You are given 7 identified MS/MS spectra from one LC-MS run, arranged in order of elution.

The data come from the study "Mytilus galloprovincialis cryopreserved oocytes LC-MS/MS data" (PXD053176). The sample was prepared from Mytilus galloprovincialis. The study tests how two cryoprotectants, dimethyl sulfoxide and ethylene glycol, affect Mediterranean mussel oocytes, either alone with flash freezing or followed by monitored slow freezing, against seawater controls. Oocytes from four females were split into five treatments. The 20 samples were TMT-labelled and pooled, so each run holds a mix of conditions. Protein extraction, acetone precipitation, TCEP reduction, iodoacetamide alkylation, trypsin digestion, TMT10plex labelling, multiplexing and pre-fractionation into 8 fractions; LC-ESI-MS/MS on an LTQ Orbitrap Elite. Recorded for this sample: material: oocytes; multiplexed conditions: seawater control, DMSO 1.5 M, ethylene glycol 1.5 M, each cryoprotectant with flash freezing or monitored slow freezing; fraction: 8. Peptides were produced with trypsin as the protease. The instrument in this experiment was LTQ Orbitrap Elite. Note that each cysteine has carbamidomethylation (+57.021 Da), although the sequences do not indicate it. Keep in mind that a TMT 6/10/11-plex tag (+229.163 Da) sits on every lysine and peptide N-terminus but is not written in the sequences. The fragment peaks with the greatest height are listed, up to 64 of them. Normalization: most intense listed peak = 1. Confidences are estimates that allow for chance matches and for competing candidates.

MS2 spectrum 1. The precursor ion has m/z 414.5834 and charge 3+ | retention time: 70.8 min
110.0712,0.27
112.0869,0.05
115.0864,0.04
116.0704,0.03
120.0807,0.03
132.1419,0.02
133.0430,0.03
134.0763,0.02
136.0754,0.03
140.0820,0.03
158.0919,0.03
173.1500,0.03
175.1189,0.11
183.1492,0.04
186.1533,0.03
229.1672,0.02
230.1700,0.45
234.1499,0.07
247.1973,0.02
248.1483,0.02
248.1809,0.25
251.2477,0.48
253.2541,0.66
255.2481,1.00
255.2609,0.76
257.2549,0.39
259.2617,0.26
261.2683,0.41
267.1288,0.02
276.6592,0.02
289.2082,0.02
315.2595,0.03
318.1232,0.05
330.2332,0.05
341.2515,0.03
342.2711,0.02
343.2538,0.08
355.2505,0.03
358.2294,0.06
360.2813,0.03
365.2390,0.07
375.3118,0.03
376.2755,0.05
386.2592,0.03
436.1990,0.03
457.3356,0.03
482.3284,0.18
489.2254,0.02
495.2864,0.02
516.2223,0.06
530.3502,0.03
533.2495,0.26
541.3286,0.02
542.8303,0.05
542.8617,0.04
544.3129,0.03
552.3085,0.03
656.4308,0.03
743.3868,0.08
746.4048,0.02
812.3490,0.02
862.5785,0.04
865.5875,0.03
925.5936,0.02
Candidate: IRPIPTCR - strong
PTMs: only the fixed ones
Mass error: +0.5 ppm
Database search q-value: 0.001
From protein: Alkylglycerone-phosphate synthase (MGAL_10B028680, A0A8B6D7H3)
Identified fragments:
- 175.1189: y1
- 436.1990: y3
- 533.2495: y4
- 267.1288: y4^2
- 743.3868: y6
- 343.2538: b1
- 355.2505: b4^2
- 158.0919: y1-NH3
- 318.1232: y2-NH3
- 516.2223: y4-NH3
- 482.3284: b2-NH3
- 315.2595: a1
- 112.0869: immonium R-NH3
- 133.0430: immonium C(cam)
- 230.1700: whole tag

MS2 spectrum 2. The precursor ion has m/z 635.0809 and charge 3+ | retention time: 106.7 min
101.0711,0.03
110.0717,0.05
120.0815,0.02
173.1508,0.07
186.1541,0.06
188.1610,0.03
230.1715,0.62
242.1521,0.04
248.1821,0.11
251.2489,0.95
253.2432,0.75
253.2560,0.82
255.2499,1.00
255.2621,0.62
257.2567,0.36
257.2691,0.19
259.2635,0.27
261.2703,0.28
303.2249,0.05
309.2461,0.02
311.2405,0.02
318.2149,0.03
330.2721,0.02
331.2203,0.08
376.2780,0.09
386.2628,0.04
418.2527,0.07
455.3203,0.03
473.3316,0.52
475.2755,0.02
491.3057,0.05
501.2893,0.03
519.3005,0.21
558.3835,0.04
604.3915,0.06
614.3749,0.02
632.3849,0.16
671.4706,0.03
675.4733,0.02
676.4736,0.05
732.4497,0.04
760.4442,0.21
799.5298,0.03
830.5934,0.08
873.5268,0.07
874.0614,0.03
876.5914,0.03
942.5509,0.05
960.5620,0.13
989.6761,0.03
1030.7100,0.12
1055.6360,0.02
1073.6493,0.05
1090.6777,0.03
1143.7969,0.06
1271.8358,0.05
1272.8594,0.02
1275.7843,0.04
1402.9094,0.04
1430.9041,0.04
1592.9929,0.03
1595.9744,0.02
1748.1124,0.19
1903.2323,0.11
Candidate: TSTIQLSIKPK - very strong
PTMs: only the fixed ones
Mass error: +4.5 ppm
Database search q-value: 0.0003
From protein: Obscurin-RhoGEF (MGAL_10B050380, A0A8B6D3Z8)
Identified fragments:
- 376.2780: y1
- 473.3316: y2
- 830.5934: y3
- 1030.7100: y5
- 1143.7969: y6
- 331.2203: b1
- 418.2527: b2
- 519.3005: b3
- 632.3849: b4
- 760.4442: b5
- 873.5268: b6
- 960.5620: b7
- 1073.6493: b8
- 1430.9041: b9
- 455.3203: y2-H2O
- 501.2893: b3-H2O
- 614.3749: b4-H2O
- 942.5509: b7-H2O
- 1055.6360: b8-H2O
- 303.2249: a1
- 491.3057: a3
- 604.3915: a4
- 732.4497: a5
- 1402.9094: a9
- 1903.2323: p
- 558.3835: SIK internal
- 671.4706: LSIK internal
- 101.0711: immonium Q
- 230.1715: whole tag

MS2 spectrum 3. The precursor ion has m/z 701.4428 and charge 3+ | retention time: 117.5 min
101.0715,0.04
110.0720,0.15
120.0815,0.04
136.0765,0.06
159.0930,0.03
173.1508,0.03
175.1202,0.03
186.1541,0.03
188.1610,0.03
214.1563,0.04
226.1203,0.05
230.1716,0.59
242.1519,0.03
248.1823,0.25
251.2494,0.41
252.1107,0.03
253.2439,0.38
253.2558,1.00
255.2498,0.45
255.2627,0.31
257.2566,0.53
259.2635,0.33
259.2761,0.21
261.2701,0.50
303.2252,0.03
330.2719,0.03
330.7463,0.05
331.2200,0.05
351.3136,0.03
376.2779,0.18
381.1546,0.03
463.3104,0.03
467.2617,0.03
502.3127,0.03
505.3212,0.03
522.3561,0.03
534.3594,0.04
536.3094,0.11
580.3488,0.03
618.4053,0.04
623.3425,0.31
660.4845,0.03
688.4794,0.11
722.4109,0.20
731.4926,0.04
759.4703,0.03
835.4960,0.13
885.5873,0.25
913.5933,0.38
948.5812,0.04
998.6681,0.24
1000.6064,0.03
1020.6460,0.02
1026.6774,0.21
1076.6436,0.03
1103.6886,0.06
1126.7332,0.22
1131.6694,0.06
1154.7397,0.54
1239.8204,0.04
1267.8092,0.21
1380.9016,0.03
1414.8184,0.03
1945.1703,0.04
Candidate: TKPQIQLLVSCK - very strong
PTMs: only the fixed ones
Mass error: +7.8 ppm
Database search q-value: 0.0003
From protein: Stalled ribosome sensor GCN1-like N-terminal domain-containing protein (MGAL_10B058950, A0A8B6DES8)
Identified fragments:
- 376.2779: y1
- 536.3094: y2
- 623.3425: y3
- 722.4109: y4
- 835.4960: y5
- 948.5812: y6
- 1076.6436: y7
- 331.2200: b1
- 688.4794: b2
- 913.5933: b4
- 1026.6774: b5
- 1154.7397: b6
- 1380.9016: b8
- 731.4926: b9-H2O^2
- 303.2252: a1
- 660.4845: a2
- 467.2617: PQIQ internal
- 580.3488: PQIQL internal
- 101.0715: immonium Q
- 230.1716: whole tag

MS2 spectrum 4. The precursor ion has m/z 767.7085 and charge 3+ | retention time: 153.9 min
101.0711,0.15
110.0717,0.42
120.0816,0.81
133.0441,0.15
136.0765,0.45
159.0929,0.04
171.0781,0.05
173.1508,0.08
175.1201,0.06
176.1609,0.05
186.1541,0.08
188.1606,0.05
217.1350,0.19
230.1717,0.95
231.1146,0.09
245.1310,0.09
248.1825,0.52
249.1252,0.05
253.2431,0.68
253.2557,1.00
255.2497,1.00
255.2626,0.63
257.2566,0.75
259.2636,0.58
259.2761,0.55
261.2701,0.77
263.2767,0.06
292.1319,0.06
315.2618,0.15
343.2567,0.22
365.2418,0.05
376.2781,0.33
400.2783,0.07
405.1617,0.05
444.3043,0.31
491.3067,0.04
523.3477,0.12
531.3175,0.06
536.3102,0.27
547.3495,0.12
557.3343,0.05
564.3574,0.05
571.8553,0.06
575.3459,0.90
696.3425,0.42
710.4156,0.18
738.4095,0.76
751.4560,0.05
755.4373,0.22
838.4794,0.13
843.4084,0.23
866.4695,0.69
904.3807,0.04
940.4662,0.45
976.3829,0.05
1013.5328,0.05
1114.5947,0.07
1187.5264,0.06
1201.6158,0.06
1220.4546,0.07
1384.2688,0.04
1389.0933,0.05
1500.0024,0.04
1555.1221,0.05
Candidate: LTMYQFTSCPFCCK - very strong
PTMs: only the fixed ones
Mass error: +7.3 ppm
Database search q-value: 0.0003
Identified fragments:
- 376.2781: y1
- 536.3102: y2
- 696.3425: y3
- 843.4084: y4
- 940.4662: y5
- 1187.5264: y7
- 343.2567: b1
- 444.3043: b2
- 575.3459: b3
- 738.4095: b4
- 866.4695: b5
- 1013.5328: b6
- 1114.5947: b7
- 1201.6158: b8
- 557.3343: b3-H2O
- 315.2618: a1
- 547.3495: a3
- 710.4156: a4
- 838.4794: a5
- 405.1617: CPF internal
- 101.0711: immonium Q
- 120.0816: immonium F
- 133.0441: immonium C(cam)
- 136.0765: immonium Y
- 230.1717: whole tag

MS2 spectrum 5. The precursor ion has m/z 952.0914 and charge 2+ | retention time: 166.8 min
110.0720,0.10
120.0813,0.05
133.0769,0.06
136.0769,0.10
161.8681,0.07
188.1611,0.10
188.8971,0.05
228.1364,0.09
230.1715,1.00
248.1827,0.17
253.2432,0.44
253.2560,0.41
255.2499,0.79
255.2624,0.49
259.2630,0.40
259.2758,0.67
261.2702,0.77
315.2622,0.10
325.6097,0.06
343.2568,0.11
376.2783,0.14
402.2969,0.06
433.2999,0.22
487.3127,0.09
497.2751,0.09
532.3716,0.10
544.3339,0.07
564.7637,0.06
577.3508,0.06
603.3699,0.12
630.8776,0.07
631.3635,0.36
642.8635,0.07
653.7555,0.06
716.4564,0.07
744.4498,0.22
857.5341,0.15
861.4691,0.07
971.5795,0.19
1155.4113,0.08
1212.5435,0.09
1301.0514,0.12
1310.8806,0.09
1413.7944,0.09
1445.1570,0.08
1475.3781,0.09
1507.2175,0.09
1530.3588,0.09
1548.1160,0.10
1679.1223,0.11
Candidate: LSGGSIINLSSIVGK - very strong
PTMs: only the fixed ones
Mass error: +6.7 ppm
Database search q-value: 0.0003
From protein: (3R)-3-hydroxyacyl-CoA dehydrogenase (MGAL_10B084189, A0A8B6CCU6)
Identified fragments:
- 376.2783: y1
- 433.2999: y2
- 532.3716: y3
- 343.2568: b1
- 487.3127: b3
- 544.3339: b4
- 631.3635: b5
- 744.4498: b6
- 857.5341: b7
- 971.5795: b8
- 315.2622: a1
- 402.2969: a2
- 603.3699: a5
- 716.4564: a6
- 230.1715: whole tag

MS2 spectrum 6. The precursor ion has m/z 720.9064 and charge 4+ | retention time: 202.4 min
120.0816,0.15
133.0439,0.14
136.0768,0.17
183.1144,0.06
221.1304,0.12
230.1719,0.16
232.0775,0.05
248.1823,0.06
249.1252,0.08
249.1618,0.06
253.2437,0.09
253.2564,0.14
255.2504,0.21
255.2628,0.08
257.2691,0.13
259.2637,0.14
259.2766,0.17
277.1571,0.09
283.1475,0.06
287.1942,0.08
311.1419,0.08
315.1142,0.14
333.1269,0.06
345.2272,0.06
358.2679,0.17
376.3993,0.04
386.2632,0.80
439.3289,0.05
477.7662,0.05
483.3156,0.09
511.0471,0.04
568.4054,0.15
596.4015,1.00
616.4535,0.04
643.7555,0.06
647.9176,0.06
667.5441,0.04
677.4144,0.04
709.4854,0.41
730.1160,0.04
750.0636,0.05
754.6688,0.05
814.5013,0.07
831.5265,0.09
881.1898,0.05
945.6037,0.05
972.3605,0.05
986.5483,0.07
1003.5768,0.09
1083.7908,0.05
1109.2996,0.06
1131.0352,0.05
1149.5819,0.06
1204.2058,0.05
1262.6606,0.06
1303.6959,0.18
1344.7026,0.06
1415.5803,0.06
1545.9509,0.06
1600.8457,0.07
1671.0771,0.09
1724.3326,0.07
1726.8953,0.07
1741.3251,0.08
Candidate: GVPIICATFYLINWGDKEGLR - strong
PTMs: only the fixed ones
Mass error: +6.6 ppm
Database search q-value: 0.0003
From protein: Cytochrome b-c1 complex subunit 8 (MGAL_10B082329, A0A8B6EZJ9)
Identified fragments:
- 345.2272: y3
- 831.5265: y5
- 1003.5768: y7
- 1303.6959: y9
- 287.1942: b1
- 386.2632: b2
- 483.3156: b3
- 596.4015: b4
- 709.4854: b5
- 814.5013: y5-NH3
- 986.5483: y7-NH3
- 358.2679: a2
- 568.4054: a4
- 221.1304: TF-CO internal
- 232.0775: CA internal
- 249.1252: TF internal
- 249.1618: YL-CO internal
- 277.1571: YL internal
- 283.1475: FY-CO internal
- 311.1419: FY internal
- 315.1142: CAT-H2O internal
- 333.1269: CAT internal
- 120.0816: immonium F
- 133.0439: immonium C(cam)
- 136.0768: immonium Y
- 230.1719: whole tag

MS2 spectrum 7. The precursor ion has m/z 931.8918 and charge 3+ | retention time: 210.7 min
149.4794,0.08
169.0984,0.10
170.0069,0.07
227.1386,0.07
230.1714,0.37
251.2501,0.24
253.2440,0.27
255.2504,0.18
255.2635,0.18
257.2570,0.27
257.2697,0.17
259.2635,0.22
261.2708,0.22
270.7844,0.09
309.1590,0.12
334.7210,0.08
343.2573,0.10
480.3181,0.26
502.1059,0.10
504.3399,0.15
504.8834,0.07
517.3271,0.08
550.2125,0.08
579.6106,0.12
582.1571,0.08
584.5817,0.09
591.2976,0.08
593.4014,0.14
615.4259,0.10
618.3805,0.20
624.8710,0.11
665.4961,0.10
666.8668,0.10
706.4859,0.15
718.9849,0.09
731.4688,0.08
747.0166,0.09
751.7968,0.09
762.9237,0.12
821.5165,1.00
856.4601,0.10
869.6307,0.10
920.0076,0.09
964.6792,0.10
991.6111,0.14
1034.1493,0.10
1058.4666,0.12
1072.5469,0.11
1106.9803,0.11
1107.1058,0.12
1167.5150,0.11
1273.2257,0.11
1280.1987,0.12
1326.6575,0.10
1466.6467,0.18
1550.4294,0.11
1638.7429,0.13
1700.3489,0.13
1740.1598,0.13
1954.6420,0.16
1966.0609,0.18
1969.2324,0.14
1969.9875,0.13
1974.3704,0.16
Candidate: LHLLDPQTVIPAFQFLLNQK - strong
PTMs: only the fixed ones
Mass error: +6.3 ppm
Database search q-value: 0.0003
From protein: Uncharacterized protein (MGAL_10B083825, A0A8B6DDY7)
Identified fragments:
- 504.3399: y2
- 618.3805: y3
- 731.4688: y4
- 991.6111: y6
- 343.2573: b1
- 480.3181: b2
- 593.4014: b3
- 706.4859: b4
- 821.5165: b5
- 591.2976: PAFQF internal
- 230.1714: whole tag